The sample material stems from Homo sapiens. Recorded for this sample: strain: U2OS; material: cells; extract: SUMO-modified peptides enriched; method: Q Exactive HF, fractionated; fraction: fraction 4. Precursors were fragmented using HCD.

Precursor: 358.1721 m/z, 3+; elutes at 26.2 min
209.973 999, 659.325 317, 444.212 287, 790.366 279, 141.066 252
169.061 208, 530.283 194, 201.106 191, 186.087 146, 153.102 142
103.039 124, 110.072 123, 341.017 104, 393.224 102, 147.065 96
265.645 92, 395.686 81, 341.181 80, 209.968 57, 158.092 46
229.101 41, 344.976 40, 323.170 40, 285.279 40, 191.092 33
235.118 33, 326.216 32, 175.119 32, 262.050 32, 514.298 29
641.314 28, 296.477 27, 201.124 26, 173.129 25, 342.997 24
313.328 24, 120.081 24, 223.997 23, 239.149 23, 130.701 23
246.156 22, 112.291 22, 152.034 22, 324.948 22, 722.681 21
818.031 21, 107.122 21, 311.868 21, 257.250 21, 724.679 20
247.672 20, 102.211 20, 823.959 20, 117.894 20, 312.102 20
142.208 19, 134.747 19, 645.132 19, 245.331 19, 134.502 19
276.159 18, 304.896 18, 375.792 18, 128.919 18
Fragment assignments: y1 +R (175.119), y2 +A (246.156), y3 +F (393.224), y4 +H (530.283), y4^2 (265.645), y5 +E (659.325), y6 +M (790.366), y6^2 (395.686), y7^2 +P (444.212), y7^3 (296.477), b2 +AN (186.087), y5-H2O (641.314), b2-NH3 (169.061), a2 (158.092), H immonium (110.072), F immonium (120.081)
Proposed peptide: ANPMEHFAR
Confidence: very strong
Could also be: none
Modified residues: none | Calculated monoisotopic mass: 1071.4920 Da | Share of listed intensity explained: 40% | Source protein: Arginine-glutamic acid dipeptide repeats protein (RERE, Q9P2R6) | Residues: 1341-1349 | Species: Homo sapiens | Precursor neutral mass: 1071.494 Da